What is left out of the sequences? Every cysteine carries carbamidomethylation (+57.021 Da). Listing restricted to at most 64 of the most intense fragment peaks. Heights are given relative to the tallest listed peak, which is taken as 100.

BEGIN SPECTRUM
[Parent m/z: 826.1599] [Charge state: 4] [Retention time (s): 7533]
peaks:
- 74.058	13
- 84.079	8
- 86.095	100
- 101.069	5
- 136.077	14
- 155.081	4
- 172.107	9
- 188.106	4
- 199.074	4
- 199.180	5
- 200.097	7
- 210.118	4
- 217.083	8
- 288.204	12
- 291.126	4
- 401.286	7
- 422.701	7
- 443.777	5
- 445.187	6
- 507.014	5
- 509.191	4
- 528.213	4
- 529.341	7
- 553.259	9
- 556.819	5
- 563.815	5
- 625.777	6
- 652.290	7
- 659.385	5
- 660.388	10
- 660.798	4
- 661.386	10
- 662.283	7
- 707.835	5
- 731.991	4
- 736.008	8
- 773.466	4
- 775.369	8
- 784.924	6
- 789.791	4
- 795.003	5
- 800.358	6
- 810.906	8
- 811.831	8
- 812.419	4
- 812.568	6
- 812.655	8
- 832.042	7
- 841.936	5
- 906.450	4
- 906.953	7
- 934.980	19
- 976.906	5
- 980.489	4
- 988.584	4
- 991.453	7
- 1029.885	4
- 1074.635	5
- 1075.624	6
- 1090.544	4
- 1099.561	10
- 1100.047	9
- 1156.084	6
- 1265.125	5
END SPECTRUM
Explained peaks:
ion	m/z
y2 +LR	288.204
y3 +L	401.286
y4 +Q	529.341
y5 +M	660.388
y6 +I	773.466
y7²⁺ +L	443.777
y9 +ST	1074.635
y11²⁺ +KD	659.385
y14²⁺ +DSY	841.936
y15²⁺ +E	906.450
y16²⁺ +G	934.980
y19²⁺ +DTL	1099.561
y20²⁺ +L	1156.084
b6	662.283
b7 +I	775.369
b9 +SE	991.453
y19-H2O²⁺	1090.544
a1	101.069
a2	172.107
int(SE)	217.083
imm L/I	86.095
imm Y	136.077
y15²⁺ iso1	906.953
Assignment: QAFDEAISELDTLGEDSYKDSTLIMQLLR - high
Chemical formula: C143H229N35O52S; Monoisotopic mass: 3300.6072 Da; Share of listed intensity explained: 52%; Cleavages seen: 15 of 28; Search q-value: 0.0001; Order taken from the database: Q1-A6, S8-E9, D11-L13, D16-Y18, K19-D20, S21-T22, L28-R29

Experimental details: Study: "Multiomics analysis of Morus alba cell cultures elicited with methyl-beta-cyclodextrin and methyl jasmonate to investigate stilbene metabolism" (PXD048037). Species: Morus alba. Protein digestion was performed with trypsin. Acquisition details: instrument 6550 iFunnel Q-TOF LC/MS, fragmentation CID.